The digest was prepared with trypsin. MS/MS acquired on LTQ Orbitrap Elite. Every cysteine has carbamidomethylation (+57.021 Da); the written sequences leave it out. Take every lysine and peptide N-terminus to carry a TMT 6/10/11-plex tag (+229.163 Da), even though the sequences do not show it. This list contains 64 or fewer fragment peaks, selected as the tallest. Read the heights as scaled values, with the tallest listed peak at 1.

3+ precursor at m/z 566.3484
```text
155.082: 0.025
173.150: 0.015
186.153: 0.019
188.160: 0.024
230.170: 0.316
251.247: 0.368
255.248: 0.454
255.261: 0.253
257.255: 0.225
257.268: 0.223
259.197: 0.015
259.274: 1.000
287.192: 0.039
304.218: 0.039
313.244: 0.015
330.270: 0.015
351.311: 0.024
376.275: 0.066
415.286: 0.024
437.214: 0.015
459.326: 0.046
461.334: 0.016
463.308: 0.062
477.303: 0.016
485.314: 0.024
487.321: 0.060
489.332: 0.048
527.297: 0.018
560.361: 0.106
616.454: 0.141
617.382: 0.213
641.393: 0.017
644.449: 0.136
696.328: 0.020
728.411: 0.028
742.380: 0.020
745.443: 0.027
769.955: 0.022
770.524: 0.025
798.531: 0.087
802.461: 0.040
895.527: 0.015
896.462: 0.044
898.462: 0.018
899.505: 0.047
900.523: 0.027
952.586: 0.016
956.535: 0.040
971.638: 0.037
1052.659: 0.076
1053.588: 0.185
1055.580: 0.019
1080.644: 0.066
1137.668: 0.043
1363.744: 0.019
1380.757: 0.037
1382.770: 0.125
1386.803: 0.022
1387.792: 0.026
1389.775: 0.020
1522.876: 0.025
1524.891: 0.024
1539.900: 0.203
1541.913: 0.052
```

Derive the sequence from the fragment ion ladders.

At charge 3+, a precursor m/z of 566.3484 gives a neutral mass of 1696.023 Da.

y ions, from the C-terminus, starting at water plus a proton (19.018):
y1 376.275: +357.257 = K(+229.16)
y2 463.308: +87.033 = S
y3 560.361: +97.053 = P
y4 617.382: +57.021 = G
y5 745.443: +128.061 = Q
y6 802.461: +57.018 = G
y7 899.505: +97.044 = P
y8 956.535: +57.030 = G
y9 1053.588: +97.053 = P
From the last y ion to the intact peptide (MH+): 643.44 = a gap that could be G + K(+229.16), after taking off the terminal +229.16

b-ion series, N-terminus onward, starting at 1.007 (a proton):
b1 287.192: +286.185 = G with the terminal +229.16
b2 644.449: +357.257 = K(+229.16)
b 1137.668: +493.219 = an open gap
Delta mass, final b ion to full peptide (MH+ minus water): 541.35 = an open gap

Peptide match GKPGPGQGPSK; calc. mass 1696.024 Da.

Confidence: secure
Labelled peaks: cleaved tag 230.170, a1 259.197, b1 287.192, y1 376.275, PGPGQ internal 437.214, y2 463.308, y9^2+ 527.297, y3 560.361, a2 616.454, y4 617.382, b2 644.449, y5-NH3 728.411, y5 745.443, y6 802.461, y7 899.505, y8 956.535, y9 1053.588, b8 1137.668